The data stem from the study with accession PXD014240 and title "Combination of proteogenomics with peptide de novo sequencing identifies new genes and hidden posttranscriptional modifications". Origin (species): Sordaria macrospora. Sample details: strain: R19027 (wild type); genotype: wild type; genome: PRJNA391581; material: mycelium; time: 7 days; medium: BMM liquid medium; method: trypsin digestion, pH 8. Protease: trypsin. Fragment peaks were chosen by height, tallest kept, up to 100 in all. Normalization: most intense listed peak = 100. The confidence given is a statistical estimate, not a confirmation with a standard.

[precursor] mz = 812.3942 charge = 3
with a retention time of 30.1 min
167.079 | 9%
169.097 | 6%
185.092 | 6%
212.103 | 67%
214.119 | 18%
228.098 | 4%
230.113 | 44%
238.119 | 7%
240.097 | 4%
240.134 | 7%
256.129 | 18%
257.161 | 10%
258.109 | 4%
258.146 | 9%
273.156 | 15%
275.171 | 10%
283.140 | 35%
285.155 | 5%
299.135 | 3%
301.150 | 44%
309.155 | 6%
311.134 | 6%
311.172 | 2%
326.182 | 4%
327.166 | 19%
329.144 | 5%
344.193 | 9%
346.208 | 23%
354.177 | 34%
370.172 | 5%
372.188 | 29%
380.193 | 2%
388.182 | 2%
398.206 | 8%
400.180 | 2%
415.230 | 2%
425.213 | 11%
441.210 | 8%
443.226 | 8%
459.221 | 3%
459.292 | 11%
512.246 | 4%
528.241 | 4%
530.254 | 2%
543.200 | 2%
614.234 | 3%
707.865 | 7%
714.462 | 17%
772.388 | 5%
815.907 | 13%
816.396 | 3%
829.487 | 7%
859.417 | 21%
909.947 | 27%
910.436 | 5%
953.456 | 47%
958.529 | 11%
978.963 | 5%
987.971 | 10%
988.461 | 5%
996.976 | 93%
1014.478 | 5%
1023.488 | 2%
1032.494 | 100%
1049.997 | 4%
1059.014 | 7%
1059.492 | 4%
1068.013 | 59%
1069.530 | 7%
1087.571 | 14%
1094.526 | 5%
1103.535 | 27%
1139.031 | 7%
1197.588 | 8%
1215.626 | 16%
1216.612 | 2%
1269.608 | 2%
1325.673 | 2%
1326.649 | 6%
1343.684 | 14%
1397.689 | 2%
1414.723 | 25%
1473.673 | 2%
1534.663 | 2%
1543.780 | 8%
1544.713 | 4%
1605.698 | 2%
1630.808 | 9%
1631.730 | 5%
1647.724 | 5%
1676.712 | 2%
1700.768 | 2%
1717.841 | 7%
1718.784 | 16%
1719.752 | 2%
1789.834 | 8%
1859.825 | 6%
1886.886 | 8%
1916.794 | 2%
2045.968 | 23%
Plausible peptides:
* ASAAAASSTSSEAQQEEDRVLAQK (99%)
Modifications: none
Elemental formula: C97H163N31O42
Explained intensity: 81%
From protein: Nucleoporin NUP120 (SMACR_04276, A0A8S8ZYE1)
Position in protein: 1172-1195
Taxon: Sordaria macrospora
Observed mass: 2434.161 Da
Residues whose order the peaks leave open: A1-A3, R19-V20, Q23-K24
Fragment matches: 212.103 = b3-H2O, 214.119 = AAA internal, 230.113 = b3, 240.097 = QE-H2O internal, 257.161 = y2-H2O, 258.109 = QE internal, 258.146 = y2-NH3, 273.156 = a4, 275.171 = y2, 283.140 = b4-H2O, 285.155 = AAAA internal, 301.150 = b4, 311.134 = EAQ-H2O internal, 329.144 = EAQ internal, 344.193 = a5, 346.208 = y3, 354.177 = b5-H2O, 372.188 = b5, 415.230 = a6, 425.213 = b6-H2O, 443.226 = b6, 459.292 = y4, 512.246 = b7-H2O, 530.254 = b7, 707.865 = y12++, 714.462 = y6, 772.388 = y13++, 815.907 = y14++, 829.487 = y7, 859.417 = y15++, 909.947 = y16++, 953.456 = y17++, 958.529 = y8, 987.971 = y18-H2O++, 988.461 = y18-NH3++, 996.976 = y18++, 1023.488 = y19-H2O++, 1032.494 = y19++, 1059.014 = y20-H2O++, 1059.492 = y20-NH3++, 1068.013 = y20++, 1087.571 = y9, 1094.526 = y21-H2O++, 1103.535 = y21++, 1215.626 = y10, 1325.673 = y11-H2O, 1326.649 = y11-NH3, 1343.684 = y11, 1397.689 = y12-NH3, 1414.723 = y12, 1543.780 = y13, 1630.808 = y14, 1717.841 = y15, 1859.825 = b19-H2O, 2045.968 = y19-H2O